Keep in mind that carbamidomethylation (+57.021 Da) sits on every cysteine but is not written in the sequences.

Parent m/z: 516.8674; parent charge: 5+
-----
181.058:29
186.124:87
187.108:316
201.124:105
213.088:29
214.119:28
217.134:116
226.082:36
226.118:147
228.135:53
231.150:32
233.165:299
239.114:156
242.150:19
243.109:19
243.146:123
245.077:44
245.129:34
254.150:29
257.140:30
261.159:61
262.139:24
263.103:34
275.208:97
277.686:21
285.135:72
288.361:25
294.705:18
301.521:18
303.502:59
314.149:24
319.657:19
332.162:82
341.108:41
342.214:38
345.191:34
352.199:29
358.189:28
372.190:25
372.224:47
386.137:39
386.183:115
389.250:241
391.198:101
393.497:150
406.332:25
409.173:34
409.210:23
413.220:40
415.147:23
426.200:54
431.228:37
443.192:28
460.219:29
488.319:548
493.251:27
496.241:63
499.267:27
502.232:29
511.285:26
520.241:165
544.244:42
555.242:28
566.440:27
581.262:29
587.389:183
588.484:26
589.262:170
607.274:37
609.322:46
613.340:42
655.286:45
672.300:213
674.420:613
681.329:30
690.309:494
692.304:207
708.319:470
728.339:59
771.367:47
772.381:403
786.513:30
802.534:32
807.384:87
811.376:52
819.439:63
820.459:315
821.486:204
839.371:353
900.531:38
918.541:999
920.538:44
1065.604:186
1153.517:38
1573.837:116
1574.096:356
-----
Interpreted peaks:
275.208 → y2 +KK
389.250 → y3 +N
488.319 → y4 +V
587.389 → y5 +V
674.420 → y6 +S
821.486 → y7 +F
918.541 → y8 +P
1065.604 → y9 +F
511.285 → y13+++
391.198 → b3 +KFD
520.241 → b4 +E
607.274 → b5 +S
708.319 → b6 +T
807.384 → b7 +V
372.224 → y3-NH3
900.531 → y8-H2O
502.232 → b4-H2O
589.262 → b5-H2O
690.309 → b6-H2O
186.124 → internal-VN-CO
187.108 → internal-SV
201.124 → internal-TV
214.119 → internal-VN
217.134 → internal-FP-CO
228.135 → internal-VQ
239.114 → internal-TH
243.109 → internal-QN
243.146 → internal-NK
245.077 → internal-DE
245.129 → internal-FP
257.140 → internal-HF-CO
263.103 → internal-FD
285.135 → internal-HF
314.149 → internal-PFS-H2O
332.162 → internal-PFS
342.214 → internal-VNK
352.199 → internal-ITH
386.183 → internal-THF
431.228 → internal-PFSV
499.267 → internal-ITHF
Sequence: KFDESTVQNDITHFPFSVVNKK
Chance of being right: 99%
PTMs: none | Elemental formula: C117H178N30O36 | Matched intensity: 60% | Protein match: Putative heat shock protein 70 (Hsp70) (G4V910) | Position in protein: 99-120 | Observed mass: 2579.301 Da

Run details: Species of origin: Schistosoma mansoni. The sample: material: esophageal fragment; time: adult, 45 days after mouse infection. The proteins had been digested by trypsin.